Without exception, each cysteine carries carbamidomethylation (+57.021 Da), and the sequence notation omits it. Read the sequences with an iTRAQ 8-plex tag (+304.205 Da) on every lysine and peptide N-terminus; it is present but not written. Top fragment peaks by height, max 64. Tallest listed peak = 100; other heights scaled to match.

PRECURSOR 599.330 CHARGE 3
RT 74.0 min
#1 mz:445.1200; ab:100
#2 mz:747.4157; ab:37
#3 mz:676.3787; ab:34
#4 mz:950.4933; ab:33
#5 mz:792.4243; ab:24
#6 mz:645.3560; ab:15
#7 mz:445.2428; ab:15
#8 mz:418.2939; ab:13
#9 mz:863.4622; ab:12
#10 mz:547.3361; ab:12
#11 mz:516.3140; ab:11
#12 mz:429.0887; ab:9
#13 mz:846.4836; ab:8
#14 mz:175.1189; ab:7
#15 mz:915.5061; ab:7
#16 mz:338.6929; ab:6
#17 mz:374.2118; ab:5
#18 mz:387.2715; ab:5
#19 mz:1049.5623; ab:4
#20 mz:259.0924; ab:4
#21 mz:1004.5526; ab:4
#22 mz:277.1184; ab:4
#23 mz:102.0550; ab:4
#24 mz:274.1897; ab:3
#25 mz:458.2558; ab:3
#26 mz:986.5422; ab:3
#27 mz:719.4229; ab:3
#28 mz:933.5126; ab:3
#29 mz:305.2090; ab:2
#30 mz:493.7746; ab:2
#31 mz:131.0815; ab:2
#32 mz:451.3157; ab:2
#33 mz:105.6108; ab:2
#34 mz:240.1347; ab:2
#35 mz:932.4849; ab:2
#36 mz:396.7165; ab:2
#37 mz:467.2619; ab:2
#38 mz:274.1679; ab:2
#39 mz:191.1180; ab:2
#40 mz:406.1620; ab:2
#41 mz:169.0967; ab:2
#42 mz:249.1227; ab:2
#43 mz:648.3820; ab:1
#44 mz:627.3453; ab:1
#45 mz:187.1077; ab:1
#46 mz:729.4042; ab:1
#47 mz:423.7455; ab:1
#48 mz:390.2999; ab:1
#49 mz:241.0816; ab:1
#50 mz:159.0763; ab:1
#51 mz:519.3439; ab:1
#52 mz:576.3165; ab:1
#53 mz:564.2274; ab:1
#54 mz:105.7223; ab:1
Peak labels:
175.1189  y1
274.1897  y2
387.2715  y3
516.3140  y4
645.3560  y5
792.4243  y6
396.7165  y6^2
863.4622  y7
950.4933  y8
1049.5623  y9
418.2939  b1
547.3361  b2
676.3787  b3
747.4157  b4
846.4836  b5
933.5126  b6
1004.5526  b7
627.3453  y5-18
932.4849  y8-18
729.4042  b4-18
915.5061  b6-18
986.5422  b7-18
390.2999  a1
519.3439  a2
648.3820  a3
719.4229  a4
131.0815  int. SA-28
159.0763  int. SA
169.0967  int. VS-18
187.1077  int. VS
241.0816  int. EE-18
249.1227  int. FE-28
259.0924  int. EE
277.1184  int. FE
406.1620  int. FEE
102.0550  E immonium
305.2090  whole tag
Putative peptide: IEEAVSAFEELVR
Probability correct: 0.99
Close rivals: none close
Intensity explained: 64%; Backbone bonds with an ion: 12 of 12; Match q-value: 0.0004; Measured neutral mass: 1794.968 Da; Order not shown by the fragments: none

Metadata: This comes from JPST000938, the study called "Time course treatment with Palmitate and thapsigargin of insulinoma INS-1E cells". Sample source (organism): Rattus rattus. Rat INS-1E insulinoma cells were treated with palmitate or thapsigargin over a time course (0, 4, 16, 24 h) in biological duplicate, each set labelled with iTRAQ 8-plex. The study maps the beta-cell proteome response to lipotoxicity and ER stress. The sample: material: INS-1E insulinoma cells; strain: INS-1E. Proteolytic enzyme: trypsin. Setup: LTQ Orbitrap Velos, HCD.